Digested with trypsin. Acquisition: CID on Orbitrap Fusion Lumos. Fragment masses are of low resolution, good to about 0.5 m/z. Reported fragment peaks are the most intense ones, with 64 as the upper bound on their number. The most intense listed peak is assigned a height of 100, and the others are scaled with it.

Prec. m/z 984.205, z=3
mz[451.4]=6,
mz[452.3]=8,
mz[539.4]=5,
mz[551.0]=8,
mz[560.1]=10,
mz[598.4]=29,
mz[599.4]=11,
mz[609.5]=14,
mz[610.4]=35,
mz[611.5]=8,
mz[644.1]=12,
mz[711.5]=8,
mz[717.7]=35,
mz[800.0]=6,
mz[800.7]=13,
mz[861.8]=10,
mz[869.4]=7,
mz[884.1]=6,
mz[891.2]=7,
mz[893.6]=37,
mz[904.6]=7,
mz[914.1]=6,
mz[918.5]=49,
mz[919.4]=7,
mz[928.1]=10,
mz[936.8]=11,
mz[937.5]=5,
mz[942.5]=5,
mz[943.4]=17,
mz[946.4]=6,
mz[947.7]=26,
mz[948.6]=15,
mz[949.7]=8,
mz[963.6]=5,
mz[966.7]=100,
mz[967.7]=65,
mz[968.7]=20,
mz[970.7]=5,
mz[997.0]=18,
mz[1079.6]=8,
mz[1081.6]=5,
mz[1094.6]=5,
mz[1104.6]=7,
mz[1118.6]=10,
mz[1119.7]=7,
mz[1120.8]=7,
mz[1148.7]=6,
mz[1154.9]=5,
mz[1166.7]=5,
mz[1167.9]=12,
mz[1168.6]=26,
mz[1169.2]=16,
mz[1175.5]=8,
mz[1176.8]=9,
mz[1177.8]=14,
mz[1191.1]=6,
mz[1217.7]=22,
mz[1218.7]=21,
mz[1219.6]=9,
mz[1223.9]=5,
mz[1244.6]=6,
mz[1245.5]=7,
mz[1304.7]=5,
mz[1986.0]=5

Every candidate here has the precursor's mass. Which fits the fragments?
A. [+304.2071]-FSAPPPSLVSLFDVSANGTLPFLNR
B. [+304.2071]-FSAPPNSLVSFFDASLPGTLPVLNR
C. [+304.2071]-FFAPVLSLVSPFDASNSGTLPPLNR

B fits best. Ion types: b and y; matched: 3 for A, 13 for B and 4 for C.

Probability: 0.99
Assignments: 452.3: b1, 539.4: b2, 560.1: b8(2+), 598.4: y5, 599.4: y5 isotope, 609.5: b9(2+), 610.4: b3, 611.5: b3 isotope, 711.5: y6, 800.0: b12(2+), 869.4: y8, 884.1: b14-H2O(2+), 918.5: b6, 919.4: b6 isotope, 936.8: b15(2+), 966.7: y9, 967.7: y9 isotope, 1079.6: y10, 1118.6: b8, 1119.7: b8 isotope, 1148.7: y11-H2O, 1166.7: y11, 1168.6: b20-H2O(2+) or b20-NH3(2+), 1217.7: b9, 1304.7: b10